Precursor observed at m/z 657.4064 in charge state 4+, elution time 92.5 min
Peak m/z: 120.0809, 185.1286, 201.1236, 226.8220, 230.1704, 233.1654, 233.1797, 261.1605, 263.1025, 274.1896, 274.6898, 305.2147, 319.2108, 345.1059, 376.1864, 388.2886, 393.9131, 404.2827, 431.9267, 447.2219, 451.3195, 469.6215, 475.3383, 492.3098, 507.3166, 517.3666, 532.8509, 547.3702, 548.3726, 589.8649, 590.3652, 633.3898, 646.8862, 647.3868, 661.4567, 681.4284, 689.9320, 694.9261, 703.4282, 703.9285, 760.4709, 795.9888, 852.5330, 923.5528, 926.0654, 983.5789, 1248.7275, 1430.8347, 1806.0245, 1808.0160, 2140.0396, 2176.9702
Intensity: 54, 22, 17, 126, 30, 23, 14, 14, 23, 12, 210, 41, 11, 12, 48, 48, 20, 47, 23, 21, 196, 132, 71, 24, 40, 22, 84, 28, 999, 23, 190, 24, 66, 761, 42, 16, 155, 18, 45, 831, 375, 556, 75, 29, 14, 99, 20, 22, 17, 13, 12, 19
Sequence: (tmtpro)-VLK(tmtpro)DDNLLALFDIPK(tmtpro) (99%)
Mass error: +1.4 ppm | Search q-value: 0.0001 | Precursor neutral mass: 2625.596 Da
Assigned peaks: 451.32 y1+, 548.37 y2+, 274.69 y2++, 661.46 y3+, 923.55 y5+, 404.28 b1+, 517.37 b2+, 475.34 b3++, 532.85 b4++, 590.37 b5++, 647.39 b6++, 703.93 b7++, 760.47 b8++, 795.99 b9++, 852.53 b10++, 926.07 b11++, 983.58 b12++, 694.93 b7-H2O++, 185.13 internal-LA, 233.17 internal-LF-CO, 261.16 internal-LF, 263.10 internal-FD, 345.11 internal-DDN, 376.19 internal-LFD, 447.22 internal-ALFD, 120.08 Imm-F, 305.21 whole tag

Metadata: Protease: trypsin. These spectra were measured on Orbitrap Fusion Lumos.